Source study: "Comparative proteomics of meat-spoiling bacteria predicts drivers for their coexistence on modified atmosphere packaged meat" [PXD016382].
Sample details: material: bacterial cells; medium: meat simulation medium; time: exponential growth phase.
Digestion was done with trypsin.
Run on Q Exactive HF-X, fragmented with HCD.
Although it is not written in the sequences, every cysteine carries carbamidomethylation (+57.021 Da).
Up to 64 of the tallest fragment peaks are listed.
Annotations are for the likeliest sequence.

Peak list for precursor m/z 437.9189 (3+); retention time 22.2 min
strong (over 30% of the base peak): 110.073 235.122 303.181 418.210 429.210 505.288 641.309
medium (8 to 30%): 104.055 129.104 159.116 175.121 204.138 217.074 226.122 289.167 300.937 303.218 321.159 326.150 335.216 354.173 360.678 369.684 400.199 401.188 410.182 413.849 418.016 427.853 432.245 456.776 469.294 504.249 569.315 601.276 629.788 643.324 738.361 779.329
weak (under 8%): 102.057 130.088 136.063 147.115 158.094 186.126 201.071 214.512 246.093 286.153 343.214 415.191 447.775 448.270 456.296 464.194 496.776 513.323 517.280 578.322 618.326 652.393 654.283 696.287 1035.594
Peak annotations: y1-NH3 158.094 | y1 175.121 | y2-NH3 286.153 | y2 303.181 | b6++ 335.216 | b3 343.214 | y3-H2O 400.199 | y3 418.210 | parent-NH3+++ 432.245 | b8++ 447.775 | b4 456.296 | b9-NH3++ 496.776 | b9++ 505.288 | b5 513.323 | b10++ 569.315 | y10++ 578.322 | y5 643.324 | b6-NH3 652.393
ID: RSVIGRPQN[Deamidated]QR
Estimated confidence: 99%
Also possible: none found
Molecular formula: C53H94N22O17 | Mass error: +13.8 ppm | Protein match: Large ribosomal subunit protein uL30 (rpmD, A0AAW9JSG0) | Species: Carnobacterium maltaromaticum | Measured neutral mass: 1310.735 Da | Order not shown by the fragments: S2-V3, P7-Q8